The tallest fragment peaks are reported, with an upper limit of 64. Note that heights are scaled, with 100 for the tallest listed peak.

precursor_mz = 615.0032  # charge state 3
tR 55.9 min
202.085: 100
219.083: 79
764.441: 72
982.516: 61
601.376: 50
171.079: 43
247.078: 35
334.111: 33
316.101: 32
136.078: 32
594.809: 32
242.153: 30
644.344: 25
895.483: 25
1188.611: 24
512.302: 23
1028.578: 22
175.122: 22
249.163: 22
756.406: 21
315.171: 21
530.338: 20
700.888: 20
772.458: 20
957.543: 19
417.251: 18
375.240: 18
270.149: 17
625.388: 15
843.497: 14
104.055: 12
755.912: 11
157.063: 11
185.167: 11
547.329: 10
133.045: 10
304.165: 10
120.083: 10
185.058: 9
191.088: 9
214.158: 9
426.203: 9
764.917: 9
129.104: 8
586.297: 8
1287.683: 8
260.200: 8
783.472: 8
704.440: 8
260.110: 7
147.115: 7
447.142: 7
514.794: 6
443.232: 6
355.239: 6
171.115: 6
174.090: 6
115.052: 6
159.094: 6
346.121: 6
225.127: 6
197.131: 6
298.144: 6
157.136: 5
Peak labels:
| m/z | ion |
|---|---|
| 175.12 | y1 +R |
| 375.24 | y3 +SL |
| 512.30 | y4 +H |
| 625.39 | y5 +L |
| 772.46 | y6 +F |
| 843.50 | y7 +A |
| 957.54 | y8 +N |
| 1028.58 | y9 +A |
| 514.79 | y9 2+ |
| 1188.61 | y10 +C(+57.02) |
| 594.81 | y10 2+ |
| 1287.68 | y11 +V |
| 644.34 | y11 2+ |
| 700.89 | y12 2+ +L |
| 764.92 | y13 2+ +Q |
| 202.09 | b2 +SN |
| 315.17 | b3 +I |
| 443.23 | b4 +Q |
| 586.30 | y10-NH3 2+ |
| 755.91 | y13-H2O 2+ |
| 756.41 | y13-NH3 2+ |
| 185.06 | b2-NH3 |
| 298.14 | b3-NH3 |
| 426.20 | b4-NH3 |
| 174.09 | a2 |
| 346.12 | int C(+57.02)AN |
| 355.24 | int IQL |
| 120.08 | imm. F |
| 133.05 | imm. C(cam) |
Likeliest peptide: SNIQLVC(+57.02)ANAFLHSLR
ID confidence: 99%
Modifications: carbamidomethylation on C7 | Formula: C80H131N25O23S | Monoisotopic mass: 1841.9570 Da | Share of listed intensity explained: 41% | Source protein: Putative transcriptional regulator (NifA/NtrC family), LevR (BTBSAS_40058, A0A1D2KTN0) | Species: Brochothrix thermosphacta | Residues whose order the peaks leave open: S1-N2, S14-L15
Another precursor seems to contribute: DMSMYALIER (2+, m/z 614.80): b2 247.08, y2 304.17, b3 334.11, y3 417.25, y4 530.34, y5 601.38, y6 764.44, y7 895.48, y8 982.52

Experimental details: Experimental condition: material: bacterial cells; medium: meat simulation medium; time: exponential growth phase. Proteins were subjected to digestion with trypsin. Spectra were recorded on Q Exactive HF-X using HCD fragmentation.